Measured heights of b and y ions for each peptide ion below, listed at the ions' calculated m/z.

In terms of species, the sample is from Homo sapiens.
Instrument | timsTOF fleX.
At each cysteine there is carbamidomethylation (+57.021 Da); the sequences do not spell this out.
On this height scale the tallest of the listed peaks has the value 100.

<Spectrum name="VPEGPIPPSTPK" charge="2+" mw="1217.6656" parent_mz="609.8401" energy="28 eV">
<MZ>593.329 626.351 739.435 836.488 893.509 1119.604</MZ>
<rel_int>30 100 38 31 58 68</rel_int>
<ion>"b6" "y6" "y7" "y8" "y9" "y11"</ion>
</Spectrum>

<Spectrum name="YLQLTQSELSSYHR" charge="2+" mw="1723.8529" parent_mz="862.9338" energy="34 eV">
<MZ>562.273 619.345 747.404 762.389 891.432 978.464 1106.522 1207.570 1448.713</MZ>
<rel_int>57 52 13 36 26 100 58 58 30</rel_int>
<ion>"y4" "b5" "b6" "y6" "y7" "y8" "y9" "y10" "y12"</ion>
</Spectrum>

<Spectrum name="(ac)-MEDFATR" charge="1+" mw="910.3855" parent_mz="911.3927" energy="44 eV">
<MZ>494.272 565.196 609.299 636.233</MZ>
<rel_int>64 69 15 100</rel_int>
<ion>"y4" "b4" "y5" "b5"</ion>
</Spectrum>

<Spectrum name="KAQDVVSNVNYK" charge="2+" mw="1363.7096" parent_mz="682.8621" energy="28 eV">
<MZ>542.293 641.362 724.362 1037.526 1055.548 1165.585 1236.622</MZ>
<rel_int>100 58 28 45 43 44 22</rel_int>
<ion>"b5" "b6" "y6" "y9" "b10" "y10" "y11"</ion>
</Spectrum>

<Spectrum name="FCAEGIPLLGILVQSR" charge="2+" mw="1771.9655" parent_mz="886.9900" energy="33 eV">
<MZ>508.186 565.208 602.362 678.292 772.468 888.428 1001.512 1095.688</MZ>
<rel_int>84 12 100 65 48 79 90 99</rel_int>
<ion>"b4" "b5" "y5" "b6" "y7" "b8" "b9" "y10"</ion>
</Spectrum>

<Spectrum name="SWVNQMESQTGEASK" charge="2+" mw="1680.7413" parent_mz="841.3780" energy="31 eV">
<MZ>274.119 305.182 373.187 434.225 487.230 491.246 592.294 615.289 720.352 746.329 807.384 875.372 936.427 1067.467 1090.462 1191.510 1195.526 1309.569 1377.574 1408.637 1448.611</MZ>
<rel_int>28 55 71 44 54 44 53 58 36 59 84 66 100 47 22 41 50 74 41 22 30</rel_int>
<ion>"b2" "y3" "b3" "y4" "b4" "y5" "y6" "b5" "y7" "b6" "y8" "b7" "y9" "y10" "b9" "b10" "y11" "y12" "b12" "y13" "b13"</ion>
</Spectrum>

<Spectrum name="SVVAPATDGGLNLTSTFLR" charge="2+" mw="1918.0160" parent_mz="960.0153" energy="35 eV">
<MZ>286.176 357.213 435.271 741.378 951.526 968.505 1178.653 1293.680 1296.679 1465.765 1562.817</MZ>
<rel_int>100 52 55 15 29 27 6 76 6 26 28</rel_int>
<ion>"b3" "b4" "y3" "b8" "y8" "b11" "y11" "y12" "b14" "y14" "y15"</ion>
</Spectrum>

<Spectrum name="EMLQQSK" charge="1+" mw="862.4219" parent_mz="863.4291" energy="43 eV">
<MZ>261.090 362.203 374.174 490.262 502.233 603.346 630.292 717.324</MZ>
<rel_int>85 64 57 44 100 72 33 100</rel_int>
<ion>"b2" "y3" "b3" "y4" "b4" "y5" "b5" "b6"</ion>
</Spectrum>

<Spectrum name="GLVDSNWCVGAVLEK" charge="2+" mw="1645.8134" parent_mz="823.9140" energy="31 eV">
<MZ>276.155 389.239 472.240 616.366 715.435 772.362 875.466 1031.462 1061.545 1175.588 1262.620 1500.715</MZ>
<rel_int>100 82 64 55 81 9 42 25 42 73 46 18</rel_int>
<ion>"y2" "y3" "b5" "y6" "y7" "b7" "y8" "b9" "y9" "y10" "y11" "b14"</ion>
</Spectrum>

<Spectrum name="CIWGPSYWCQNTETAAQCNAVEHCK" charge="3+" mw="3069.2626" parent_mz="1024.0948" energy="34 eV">
<MZ>460.201 517.223 573.245 608.763 864.371 1017.424 1103.957 1277.531 1306.042 1399.081</MZ>
<rel_int>100 31 73 72 52 88 44 17 64 52</rel_int>
<ion>"b3" "b4" "y4" "y10++" "b7" "y8" "y18++" "y21++" "y22++" "y23++"</ion>
</Spectrum>

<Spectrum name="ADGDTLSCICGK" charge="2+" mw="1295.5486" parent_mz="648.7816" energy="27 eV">
<MZ>244.093 364.165 460.167 573.251 724.312 837.396 938.443 1110.492</MZ>
<rel_int>77 92 54 65 53 100 10 48</rel_int>
<ion>"b3" "y3" "b5" "b6" "y6" "y7" "y8" "y10"</ion>
</Spectrum>